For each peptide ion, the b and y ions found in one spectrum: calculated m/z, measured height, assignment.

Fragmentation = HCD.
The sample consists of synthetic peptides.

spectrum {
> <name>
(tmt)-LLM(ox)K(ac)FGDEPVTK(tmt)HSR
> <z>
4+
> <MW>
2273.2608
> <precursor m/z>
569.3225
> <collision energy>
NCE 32
#mass/charge  intensity (%)  label
175.119  2  y(1)
262.151  1  y(2)
343.254  3  b(1)
351.884  3  y(7)^3+
378.738  1  y(4)^2+
387.243  14  b(4)^2+
399.210  1  y(3)
429.261  4  y(5)^2+
456.338  10  b(2)
478.796  2  y(6)^2+
501.270  1  y(11)^3+
527.322  40  y(7)^2+
557.972  2  y(12)^3+
591.843  28  y(8)^2+
603.374  10  b(3)
649.357  16  y(9)^2+
677.867  100  y(10)^2+
751.402  30  y(11)^2+
773.479  22  b(4)
836.454  5  y(12)^2+
857.515  1  y(5)
920.548  1  b(5)
}

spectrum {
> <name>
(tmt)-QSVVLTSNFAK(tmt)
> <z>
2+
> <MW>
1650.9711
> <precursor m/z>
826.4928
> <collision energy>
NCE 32
#mass/charge  intensity (%)  label
358.229  72  b(1)
376.276  64  y(1)
445.261  60  b(2)
447.313  41  y(2)
544.329  96  b(3)
594.381  25  y(3)
643.398  100  b(4)
708.424  23  y(4)
756.482  62  b(5)
795.456  51  y(5)
857.529  29  b(6)
896.504  68  y(6)
944.561  9  b(7)
1009.588  67  y(7)
1058.604  17  b(8)
1108.656  53  y(8)
1205.673  16  b(9)
1207.725  16  y(9)
1276.710  16  b(10)
1294.757  42  y(10)
}

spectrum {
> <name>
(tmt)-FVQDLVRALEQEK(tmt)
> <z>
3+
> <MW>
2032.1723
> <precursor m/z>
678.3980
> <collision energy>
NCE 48
#mass/charge  intensity (%)  label
376.276  51  y(1)
377.239  77  b(1)
476.307  38  b(2)
505.318  21  y(2)
544.327  9  b(7)^2+
551.825  2  y(7)^2+
579.845  2  b(8)^2+
601.359  2  y(8)^2+
604.366  19  b(3)
633.377  18  y(3)
636.387  2  b(9)^2+
657.901  19  y(9)^2+
700.909  5  b(10)^2+
715.414  2  y(10)^2+
719.393  100  b(4)
762.419  16  y(4)
764.938  1  b(11)^2+
779.444  3  y(11)^2+
828.978  5  y(12)^2+
829.459  3  b(12)^2+
832.477  29  b(5)
875.504  8  y(5)
931.545  10  b(6)
946.541  10  y(6)
1087.646  1  b(7)
1158.683  6  b(8)
}

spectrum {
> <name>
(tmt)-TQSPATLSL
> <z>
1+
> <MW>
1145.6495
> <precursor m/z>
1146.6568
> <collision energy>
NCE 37
#mass/charge  intensity (%)  label
219.134  6  y(2)
331.218  62  b(1)
459.276  99  b(2)
546.308  100  b(3)
601.356  6  y(6)
643.361  5  b(4)
714.398  43  b(5)
815.446  50  b(6)
928.530  15  b(7)
1015.562  7  b(8)
}

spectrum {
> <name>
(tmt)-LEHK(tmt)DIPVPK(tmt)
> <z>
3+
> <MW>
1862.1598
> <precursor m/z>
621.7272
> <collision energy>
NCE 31
#mass/charge  intensity (%)  label
343.254  5  b(1)
376.276  8  y(1)
472.297  8  b(2)
473.328  52  y(2)
483.810  8  b(4)^2+
541.324  100  b(5)^2+
572.397  3  y(3)
597.866  63  b(6)^2+
609.356  4  b(3)
627.913  4  y(7)^2+
646.392  7  b(7)^2+
669.450  46  y(4)
695.927  23  b(8)^2+
696.442  29  y(8)^2+
760.964  6  y(9)^2+
782.534  19  y(5)
897.561  3  y(6)
1081.641  4  b(5)
1194.725  3  b(6)
1390.846  3  b(8)
1391.877  2  y(8)
}

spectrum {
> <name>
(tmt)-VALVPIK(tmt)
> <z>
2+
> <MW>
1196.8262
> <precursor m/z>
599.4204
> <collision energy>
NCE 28
#mass/charge  intensity (%)  label
329.239  27  b(1)
376.276  12  y(1)
400.276  18  b(2)
489.360  2  y(2)
513.360  30  b(3)
586.413  100  y(3)
612.428  78  b(4)
685.481  20  y(4)
798.565  9  y(5)
822.565  4  b(6)
869.602  18  y(6)
}

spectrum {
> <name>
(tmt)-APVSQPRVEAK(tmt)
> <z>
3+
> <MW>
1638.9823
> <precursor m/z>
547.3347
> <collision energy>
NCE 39
#mass/charge  intensity (%)  label
301.207  70  b(1)
376.276  19  y(1)
398.260  4  b(2)
447.313  28  y(2)
464.793  12  y(6)^2+
483.290  12  b(7)^2+
497.328  19  b(3)
528.822  1  y(7)^2+
532.824  1  b(8)^2+
572.338  8  y(8)^2+
576.355  26  y(3)
584.361  18  b(4)
597.346  13  b(9)^2+
621.872  3  y(9)^2+
632.864  3  b(10)^2+
670.398  100  y(10)^2+
675.424  22  y(4)
712.419  24  b(5)
}

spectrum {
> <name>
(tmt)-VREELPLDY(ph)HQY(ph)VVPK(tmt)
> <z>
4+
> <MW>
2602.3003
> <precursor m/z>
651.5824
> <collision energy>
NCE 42
#mass/charge  intensity (%)  label
237.168  6  y(2)^2+
243.174  2  b(2)^2+
307.695  3  b(3)^2+
329.239  3  b(1)
372.216  20  b(4)^2+
376.276  31  y(1)
428.758  9  b(5)^2+
473.328  100  y(2)
477.285  8  b(6)^2+
485.340  1  b(2)
521.259  8  b(10)^3+
533.827  6  b(7)^2+
563.945  18  b(11)^3+
572.397  11  y(3)
591.340  55  b(8)^2+
644.955  9  b(12)^3+
671.465  4  y(4)
712.855  11  b(9)^2+
743.425  5  b(4)
781.384  6  b(10)^2+
845.414  2  b(11)^2+
856.509  5  b(5)
914.495  2  y(5)
966.928  1  b(12)^2+
1181.673  5  b(8)
1424.702  1  b(9)
}

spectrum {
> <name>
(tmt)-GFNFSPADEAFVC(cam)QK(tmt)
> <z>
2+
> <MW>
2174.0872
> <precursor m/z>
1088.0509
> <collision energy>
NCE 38
#mass/charge  intensity (%)  label
287.192  70  b(1)
376.276  82  y(1)
434.260  50  b(2)
504.334  39  y(2)
548.303  100  b(3)
664.365  76  y(3)
695.371  55  b(4)
763.433  26  y(4)
782.403  60  b(5)
879.456  1  b(6)
910.502  17  y(5)
950.493  6  b(7)
981.539  12  y(6)
1065.520  25  b(8)
1110.582  13  y(7)
1194.563  11  b(9)
1225.608  4  y(8)
1265.600  9  b(10)
1296.646  2  y(9)
1393.698  11  y(10)
1412.668  4  b(11)
1480.730  3  y(11)
1511.737  2  b(12)
}

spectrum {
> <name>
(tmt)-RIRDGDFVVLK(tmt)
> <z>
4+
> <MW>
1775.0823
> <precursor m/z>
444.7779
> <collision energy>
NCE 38
#mass/charge  intensity (%)  label
245.184  1  y(2)^2+
257.499  3  b(4)^3+
314.849  59  b(6)^3+
328.232  3  b(3)^2+
363.872  8  b(7)^3+
376.276  55  y(1)
385.745  7  b(4)^2+
396.894  2  b(8)^3+
414.256  2  b(5)^2+
471.770  100  b(6)^2+
489.360  59  y(2)
545.304  40  b(7)^2+
588.428  17  y(3)
594.838  17  b(8)^2+
644.372  3  b(9)^2+
}

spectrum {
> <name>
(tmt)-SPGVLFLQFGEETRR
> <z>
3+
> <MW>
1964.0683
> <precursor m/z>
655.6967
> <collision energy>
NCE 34
#mass/charge  intensity (%)  label
166.114  2  y(2)^2+
175.119  37  y(1)
216.638  15  y(3)^2+
281.159  11  y(4)^2+
317.202  33  b(1)
331.220  2  y(2)
345.680  1  y(5)^2+
374.191  5  y(6)^2+
414.255  1  b(2)
432.268  5  y(3)
447.725  11  y(7)^2+
471.276  20  b(3)
511.754  8  y(8)^2+
561.310  5  y(4)
568.296  8  y(9)^2+
570.345  78  b(4)
641.831  5  y(10)^2+
683.429  100  b(5)
690.353  3  y(5)
698.373  5  y(11)^2+
747.374  16  y(6)
747.907  2  y(12)^2+
776.418  2  y(13)^2+
824.944  38  y(14)^2+
830.497  62  b(6)
894.443  16  y(7)
895.986  14  b(14)^2+
943.581  19  b(7)
1022.501  10  y(8)
1071.640  7  b(8)
1135.585  6  y(9)
1218.708  1  b(9)
1282.654  3  y(10)
1395.738  2  y(11)
1404.772  2  b(11)
1533.815  2  b(12)
1634.863  1  b(13)
}